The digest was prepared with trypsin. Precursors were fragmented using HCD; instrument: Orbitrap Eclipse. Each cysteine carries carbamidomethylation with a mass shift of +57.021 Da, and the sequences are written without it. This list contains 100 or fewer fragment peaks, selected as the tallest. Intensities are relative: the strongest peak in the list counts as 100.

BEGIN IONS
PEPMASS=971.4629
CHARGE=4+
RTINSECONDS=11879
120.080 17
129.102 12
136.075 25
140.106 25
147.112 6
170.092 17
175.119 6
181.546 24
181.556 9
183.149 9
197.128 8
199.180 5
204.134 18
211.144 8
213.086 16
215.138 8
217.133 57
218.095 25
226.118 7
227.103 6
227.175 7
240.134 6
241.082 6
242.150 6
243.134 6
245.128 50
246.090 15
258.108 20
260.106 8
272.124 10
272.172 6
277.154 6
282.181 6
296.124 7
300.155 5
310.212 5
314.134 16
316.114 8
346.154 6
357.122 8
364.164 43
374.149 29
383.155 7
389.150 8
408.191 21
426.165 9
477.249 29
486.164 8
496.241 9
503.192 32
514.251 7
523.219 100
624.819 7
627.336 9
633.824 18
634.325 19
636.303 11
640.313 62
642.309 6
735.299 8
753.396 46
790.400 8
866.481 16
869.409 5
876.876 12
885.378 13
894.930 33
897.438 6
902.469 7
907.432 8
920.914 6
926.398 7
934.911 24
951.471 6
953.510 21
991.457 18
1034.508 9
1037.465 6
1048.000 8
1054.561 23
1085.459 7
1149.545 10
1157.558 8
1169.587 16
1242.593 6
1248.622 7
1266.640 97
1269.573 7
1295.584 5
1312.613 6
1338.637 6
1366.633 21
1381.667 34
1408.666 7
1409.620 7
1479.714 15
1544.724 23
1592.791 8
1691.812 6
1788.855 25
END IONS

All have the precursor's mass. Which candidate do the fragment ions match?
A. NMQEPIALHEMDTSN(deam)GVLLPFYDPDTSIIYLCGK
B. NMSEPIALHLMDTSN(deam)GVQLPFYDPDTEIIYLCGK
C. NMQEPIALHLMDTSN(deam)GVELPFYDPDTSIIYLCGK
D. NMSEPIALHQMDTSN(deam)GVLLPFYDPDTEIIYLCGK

A = NMQEPIALHEMDTSN(deam)GVLLPFYDPDTSIIYLCGK.

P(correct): 90%
What each peak is: 147.112 -> y_1, 204.134 -> y_2, 364.164 -> y_3, 477.249 -> y_4, 640.313 -> y_5, 753.396 -> y_6, 866.481 -> y_7, 953.510 -> y_8, 1054.561 -> y_9, 1169.587 -> y_10, 1266.640 -> y_11, 633.824 -> y_11^2, 1381.667 -> y_12, 1544.724 -> y_13, 1691.812 -> y_14, 1788.855 -> y_15, 894.930 -> y_15^2, 951.471 -> y_16^2, 246.090 -> b_2, 374.149 -> b_3, 503.192 -> b_4, 1034.508 -> b_9, 1409.620 -> b_12, 885.378 -> b_16^2, 934.911 -> b_17^2, 991.457 -> b_18^2, 1048.000 -> b_19^2, 129.102 -> y_1-H2O, 1248.622 -> y_11-H2O, 624.819 -> y_11-H2O^2, 357.122 -> b_3-NH3, 486.164 -> b_4-NH3, 926.398 -> b_17-NH3^2, 1242.593 -> b_22-H2O^2, 218.095 -> a_2, 346.154 -> a_3, 183.149 -> int PI-CO, 199.180 -> int LL-CO, 211.144 -> int PI, 213.086 -> int DP, 217.133 -> int PF-CO, 227.103 -> int EP, 227.175 -> int LL, 245.128 -> int PF, 258.108 -> int QE, 260.106 -> int MQ, 272.124 -> int N(deam)GV, 277.154 -> int IY, 282.181 -> int PIA, 296.124 -> int PDT-H2O, 314.134 -> int PDT, 389.150 -> int MQE, 408.191 -> int PFY, 426.165 -> int FYD, 514.251 -> int PDTSI, 523.219 -> int PFYD, 627.336 -> int PDTSII, 735.299 -> int PFYDPD, 120.080 -> imm. F, 136.075 -> imm. Y, 634.325 -> y_11^2 13C